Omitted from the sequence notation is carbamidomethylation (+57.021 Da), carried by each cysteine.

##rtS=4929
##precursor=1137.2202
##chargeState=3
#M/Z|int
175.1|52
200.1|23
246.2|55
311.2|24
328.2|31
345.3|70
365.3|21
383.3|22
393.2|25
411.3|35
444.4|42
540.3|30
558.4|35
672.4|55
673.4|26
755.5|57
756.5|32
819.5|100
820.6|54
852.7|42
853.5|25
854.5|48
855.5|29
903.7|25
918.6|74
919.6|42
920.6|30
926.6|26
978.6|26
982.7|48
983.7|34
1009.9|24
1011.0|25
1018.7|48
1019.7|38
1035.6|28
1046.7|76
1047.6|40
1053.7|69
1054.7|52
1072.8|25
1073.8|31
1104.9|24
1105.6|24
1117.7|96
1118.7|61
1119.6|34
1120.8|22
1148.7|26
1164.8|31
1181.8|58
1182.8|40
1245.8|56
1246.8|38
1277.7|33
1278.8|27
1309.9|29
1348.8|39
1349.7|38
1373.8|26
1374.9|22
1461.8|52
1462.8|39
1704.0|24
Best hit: QLSVEMNPHLEALNQFNAQQAQVM(ox)NNVVAR (high, 90%)
PTMs: oxidation on M24
Calculated monoisotopic mass: 3408.6667 Da
Precursor error: -8.2 ppm
Share of listed intensity explained: 42%
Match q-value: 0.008
Species: Toxoplasma gondii
Measured neutral mass: 3408.639 Da
Order not shown by the fragments: Q1-F16, N17-A18
Marked peaks:
y1+	175.1
y2+	246.2
y3+	345.3
y4+	444.4
y5+	558.4
y6+	672.4
y7+	819.5
y8+	918.6
y9+	1046.7
y10+	1117.7
y11+	1245.8
y12+	1373.8
b16++	926.6
b3-H2O+	311.2
b5-NH3+ or y5-H2O+	540.3
y6+ isotope	673.4
y7+ isotope	820.6
y8+ isotope	919.6
y9+ isotope	1047.6
y10+ isotope	1118.7
y12+ isotope	1374.9

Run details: The analysed material came from Toxoplasma gondii. Digestion protease: trypsin. MS/MS acquired on Orbitrap Eclipse. MS2 resolution: low (0.5 m/z tolerance).